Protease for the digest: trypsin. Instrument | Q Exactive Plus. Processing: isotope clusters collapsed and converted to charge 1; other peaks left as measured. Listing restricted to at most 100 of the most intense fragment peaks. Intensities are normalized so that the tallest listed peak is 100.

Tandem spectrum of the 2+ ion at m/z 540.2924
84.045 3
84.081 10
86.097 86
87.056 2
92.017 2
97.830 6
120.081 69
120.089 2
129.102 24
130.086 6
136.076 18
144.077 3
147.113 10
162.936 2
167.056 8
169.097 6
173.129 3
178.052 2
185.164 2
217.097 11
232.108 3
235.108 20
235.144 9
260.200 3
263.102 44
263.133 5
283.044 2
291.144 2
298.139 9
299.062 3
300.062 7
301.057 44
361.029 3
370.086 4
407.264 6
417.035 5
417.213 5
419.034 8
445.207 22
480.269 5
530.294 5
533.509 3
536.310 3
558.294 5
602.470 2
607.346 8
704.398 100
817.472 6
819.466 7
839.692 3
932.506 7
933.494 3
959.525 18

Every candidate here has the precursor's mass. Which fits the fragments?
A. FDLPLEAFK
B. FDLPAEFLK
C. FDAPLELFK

B

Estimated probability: 99%
Peak assignments:
- imm. E-H2O, 84.05
- imm. K-NH3, 84.08
- imm. L/I, 86.10
- imm. F, 120.08
- y1-H2O, 129.10
- y1-NH3, 130.09
- y1, 147.11
- int(PA), 169.10
- a2, 235.11
- y2, 260.20
- b2, 263.10
- int(PAE), 298.14
- y3, 407.26
- int(PAEF), 445.21
- y4, 536.31
- int(PAEFL), 558.29
- y5, 607.35
- y6, 704.40
- y7, 817.47
- y8, 932.51